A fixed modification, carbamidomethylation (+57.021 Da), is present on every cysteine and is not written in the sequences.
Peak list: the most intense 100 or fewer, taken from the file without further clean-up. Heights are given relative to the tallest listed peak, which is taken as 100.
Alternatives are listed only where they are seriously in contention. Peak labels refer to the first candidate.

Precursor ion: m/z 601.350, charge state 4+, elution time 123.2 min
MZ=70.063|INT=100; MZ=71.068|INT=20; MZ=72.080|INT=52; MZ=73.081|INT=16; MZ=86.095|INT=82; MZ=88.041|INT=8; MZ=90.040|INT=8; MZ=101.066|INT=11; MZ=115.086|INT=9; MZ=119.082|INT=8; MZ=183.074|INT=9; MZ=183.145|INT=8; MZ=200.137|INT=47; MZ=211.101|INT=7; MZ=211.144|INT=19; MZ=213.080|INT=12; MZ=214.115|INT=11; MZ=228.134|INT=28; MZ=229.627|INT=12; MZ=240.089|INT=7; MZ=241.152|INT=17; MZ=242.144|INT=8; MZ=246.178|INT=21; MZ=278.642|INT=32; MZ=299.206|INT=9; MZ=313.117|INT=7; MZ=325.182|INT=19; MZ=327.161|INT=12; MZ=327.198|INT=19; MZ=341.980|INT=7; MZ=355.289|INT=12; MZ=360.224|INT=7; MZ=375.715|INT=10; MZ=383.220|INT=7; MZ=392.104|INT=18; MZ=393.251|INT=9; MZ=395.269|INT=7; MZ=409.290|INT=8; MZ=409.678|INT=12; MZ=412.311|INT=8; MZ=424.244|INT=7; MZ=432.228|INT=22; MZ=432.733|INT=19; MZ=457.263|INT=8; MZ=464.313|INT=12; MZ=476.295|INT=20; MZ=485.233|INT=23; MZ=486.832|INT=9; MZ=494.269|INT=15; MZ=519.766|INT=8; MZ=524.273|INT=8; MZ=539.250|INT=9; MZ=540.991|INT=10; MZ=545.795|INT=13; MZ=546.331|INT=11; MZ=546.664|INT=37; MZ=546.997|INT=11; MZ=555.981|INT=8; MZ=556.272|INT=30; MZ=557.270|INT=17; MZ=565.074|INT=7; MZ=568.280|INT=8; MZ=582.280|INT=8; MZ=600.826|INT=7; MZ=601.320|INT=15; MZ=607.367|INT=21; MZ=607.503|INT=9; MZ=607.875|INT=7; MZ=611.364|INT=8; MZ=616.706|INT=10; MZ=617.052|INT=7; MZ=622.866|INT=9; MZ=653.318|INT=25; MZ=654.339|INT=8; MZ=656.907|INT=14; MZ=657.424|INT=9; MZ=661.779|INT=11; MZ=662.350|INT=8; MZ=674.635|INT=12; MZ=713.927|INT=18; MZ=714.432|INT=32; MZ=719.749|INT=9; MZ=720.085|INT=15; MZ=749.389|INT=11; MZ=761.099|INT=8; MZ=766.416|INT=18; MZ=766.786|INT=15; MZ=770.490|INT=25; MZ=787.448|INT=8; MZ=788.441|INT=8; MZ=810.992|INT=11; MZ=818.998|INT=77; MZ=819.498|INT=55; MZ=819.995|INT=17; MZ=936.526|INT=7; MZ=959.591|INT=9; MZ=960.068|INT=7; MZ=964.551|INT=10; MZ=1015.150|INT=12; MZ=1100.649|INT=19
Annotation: 246.178 = y2+ +VK, 393.251 = y3+ +F, 787.448 = y7+, 1100.649 = y10+ +LSI, 607.367 = y11++ +I, 656.907 = y12++ +V, 713.927 = y13++ +N, 476.295 = y13+++, 818.998 = y15++ +PL, 546.331 = y15+++, 959.591 = y18++ +APL, 228.134 = b2+ +NI, 485.233 = b4+ +QE, 556.272 = b5+ +A, 653.318 = b6+ +P, 766.416 = b7+ +L, 539.250 = b5-NH3+, 749.389 = b7-NH3+, 200.137 = a2+, 211.144 = int. PL, 70.063 = immonium P, 72.080 = immonium V, 86.095 = immonium L/I, 557.270 = b5+ isotope, 819.498 = y15++ isotope, 819.995 = y15++ 2nd isotope
Possible sequences:
#1 NIQEAPLPLNVILSISHAVFVK: 99%
Modifications: none
Theoretical neutral mass: 2401.3733 Da
Explained intensity: 47%
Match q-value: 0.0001

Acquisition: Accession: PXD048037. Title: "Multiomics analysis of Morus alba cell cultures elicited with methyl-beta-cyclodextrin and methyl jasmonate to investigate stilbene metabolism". The biological source of the sample is Morus alba. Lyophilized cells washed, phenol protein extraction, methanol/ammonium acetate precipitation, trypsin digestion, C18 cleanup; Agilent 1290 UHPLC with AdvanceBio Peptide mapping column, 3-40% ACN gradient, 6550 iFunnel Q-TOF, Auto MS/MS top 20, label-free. Sample details: material: suspension culture cells; extract: total protein, phenol extraction, tryptic digest. The digestion used trypsin. Precursors were fragmented using CID; instrument: 6550 iFunnel Q-TOF LC/MS.